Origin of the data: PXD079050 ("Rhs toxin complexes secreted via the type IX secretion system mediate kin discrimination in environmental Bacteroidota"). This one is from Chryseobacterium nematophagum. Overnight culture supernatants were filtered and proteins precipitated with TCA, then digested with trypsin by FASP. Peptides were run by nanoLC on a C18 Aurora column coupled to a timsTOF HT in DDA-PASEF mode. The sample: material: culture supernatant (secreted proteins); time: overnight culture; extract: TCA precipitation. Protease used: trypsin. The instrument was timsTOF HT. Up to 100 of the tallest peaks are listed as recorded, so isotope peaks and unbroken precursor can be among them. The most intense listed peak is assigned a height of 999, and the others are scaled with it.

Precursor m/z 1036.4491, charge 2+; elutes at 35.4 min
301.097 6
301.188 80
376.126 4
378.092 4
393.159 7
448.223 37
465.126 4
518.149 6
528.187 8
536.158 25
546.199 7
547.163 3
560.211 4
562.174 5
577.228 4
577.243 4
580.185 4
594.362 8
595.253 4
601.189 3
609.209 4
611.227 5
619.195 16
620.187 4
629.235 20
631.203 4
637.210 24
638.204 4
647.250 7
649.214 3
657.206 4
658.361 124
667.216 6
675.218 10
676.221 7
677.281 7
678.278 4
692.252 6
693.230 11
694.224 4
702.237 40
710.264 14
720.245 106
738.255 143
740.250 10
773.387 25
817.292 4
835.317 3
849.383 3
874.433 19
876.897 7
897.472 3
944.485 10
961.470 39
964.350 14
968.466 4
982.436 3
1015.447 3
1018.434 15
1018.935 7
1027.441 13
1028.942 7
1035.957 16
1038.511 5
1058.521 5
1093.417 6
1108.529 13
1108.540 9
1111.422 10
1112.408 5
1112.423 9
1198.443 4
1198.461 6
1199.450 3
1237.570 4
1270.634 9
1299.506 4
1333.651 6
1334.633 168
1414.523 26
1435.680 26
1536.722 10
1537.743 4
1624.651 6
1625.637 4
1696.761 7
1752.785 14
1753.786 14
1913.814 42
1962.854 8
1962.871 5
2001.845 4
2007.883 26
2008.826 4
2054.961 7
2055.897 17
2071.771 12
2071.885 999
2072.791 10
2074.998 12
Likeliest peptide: ASC[Carbamidomethyl]GC[Carbamidomethyl]TTPQ[Deamidated]FSTDPIM[Oxidation]PGK
Estimated confidence: 95%
Monoisotopic mass: 2070.8697 Da
Precursor mass error: +6.7 ppm
Matched intensity: 82%
Cleavages seen: 13 of 18
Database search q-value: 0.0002
Stretches of unproven order: A1-S2, C3-G4, P14-I15, P17-K19
Fragment matches:
y3 301.19
y4 448.22
y6 658.36
y7 773.39
y8 874.43
y9 961.47
y10 1108.53
y11 1237.57
y12 1334.63
y13 1435.68
y14 1536.72
y15 1696.76
y17 1913.81
b4 376.13
b5 536.16
b6 637.21
b7 738.26
b8 835.32
b9 964.35
b10 1111.42
b11 1198.46
b12 1299.51
b13 1414.52
b15 1624.65
y6-CH4SO 594.36
y9-CH4SO 897.47
y12-CH4SO 1270.63
b3-H2O 301.10
b5-H2O 518.15
b6-H2O 619.20
b7-H2O 720.25
b8-H2O 817.29
b10-H2O 1093.42
a6 609.21
a7 710.26
prec-H2O++ 1027.44
prec 2071.89
internal-C[Carbamidomethyl]GC[Carbamidomethyl] 378.09
internal-SC[Carbamidomethyl]GC[Carbamidomethyl] 465.13
internal-PQ[Deamidated]FSTD 677.28
internal-PQ[Deamidated]FSTD iso1 678.28
b10 iso1 1112.42